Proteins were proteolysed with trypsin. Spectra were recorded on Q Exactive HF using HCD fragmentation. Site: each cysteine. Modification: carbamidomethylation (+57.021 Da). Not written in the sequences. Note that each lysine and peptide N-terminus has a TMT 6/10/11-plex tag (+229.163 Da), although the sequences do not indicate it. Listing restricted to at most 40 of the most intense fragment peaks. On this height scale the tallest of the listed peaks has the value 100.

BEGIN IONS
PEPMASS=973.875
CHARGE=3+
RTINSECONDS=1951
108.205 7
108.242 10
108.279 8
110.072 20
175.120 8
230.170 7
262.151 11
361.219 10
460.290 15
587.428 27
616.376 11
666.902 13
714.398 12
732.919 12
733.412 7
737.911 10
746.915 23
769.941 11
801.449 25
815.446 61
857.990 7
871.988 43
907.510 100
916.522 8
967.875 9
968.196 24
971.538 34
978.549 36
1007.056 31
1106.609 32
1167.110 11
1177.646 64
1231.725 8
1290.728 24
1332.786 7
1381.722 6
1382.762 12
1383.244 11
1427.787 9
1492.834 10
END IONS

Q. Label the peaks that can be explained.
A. 110.072 is imm(H), 175.120 is y1+, 230.170 is tag ion, 262.151 is y2+, 361.219 is y3+, 460.290 is y4+, 587.428 is b1+, 616.376 is b7++, 666.902 is b8++, 714.398 is y13++, 737.911 is b9-H2O++, 746.915 is b9++, 815.446 is b10++, 871.988 is b11++, 907.510 is y8+, 967.875 is parent-H2O+++, 968.196 is parent-NH3+++, 971.538 is b13++, 978.549 is y9+, 1007.056 is b14++, 1106.609 is y10+, 1177.646 is y11+, 1290.728 is y12+, 1332.786 is b8+, 1427.787 is y13+, 1492.834 is b9+

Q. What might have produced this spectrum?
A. KPVTEFATCHLAQAPNHVVVSR
P(correct): 99%
Also possible: none found

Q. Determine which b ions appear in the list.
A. b1, b7, b8, b9, b10, b11, b13 and b14.

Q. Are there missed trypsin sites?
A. Missed sites: 0.